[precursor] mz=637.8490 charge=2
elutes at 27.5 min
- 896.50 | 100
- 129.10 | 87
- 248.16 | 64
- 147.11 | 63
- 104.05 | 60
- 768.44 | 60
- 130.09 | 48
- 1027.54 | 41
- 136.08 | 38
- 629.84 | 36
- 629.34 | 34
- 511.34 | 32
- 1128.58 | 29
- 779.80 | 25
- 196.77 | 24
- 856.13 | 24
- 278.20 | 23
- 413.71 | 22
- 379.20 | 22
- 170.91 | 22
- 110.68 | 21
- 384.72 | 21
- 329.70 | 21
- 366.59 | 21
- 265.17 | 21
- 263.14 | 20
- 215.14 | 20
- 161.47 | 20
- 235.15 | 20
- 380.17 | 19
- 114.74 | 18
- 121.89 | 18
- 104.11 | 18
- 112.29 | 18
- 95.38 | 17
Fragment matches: 896.50 b7, 129.10 y1-H2O, 248.16 y2, 147.11 y1, 104.05 immonium M, 768.44 b6, 130.09 y1-NH3, 1027.54 b8, 629.84 precursor-NH3²⁺ 13C, 629.34 precursor-NH3²⁺, 511.34 b4, 1128.58 b9, 379.20 y3, 384.72 b6²⁺
Candidate: RLQIQEQMTK
Chance of being right: 99%
PTMs: none | Mass error: +1.7 ppm | Intensity explained: 61% | Protein match: 54 kDa nucleoporin (nup54, A0A8C4F725) | Location: 454-463 | Organism: Dicentrarchus labrax | Observed mass: 1273.683 Da | Order not shown by the fragments: R1-I4, Q5-E6

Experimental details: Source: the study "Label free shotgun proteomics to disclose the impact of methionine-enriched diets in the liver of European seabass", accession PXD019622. Biological source: Dicentrarchus labrax. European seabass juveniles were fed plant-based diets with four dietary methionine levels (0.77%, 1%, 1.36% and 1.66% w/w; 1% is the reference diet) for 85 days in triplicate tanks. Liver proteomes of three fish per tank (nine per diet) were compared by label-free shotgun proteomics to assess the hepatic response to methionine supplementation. The digestion used trypsin. The instrument used was Q Exactive.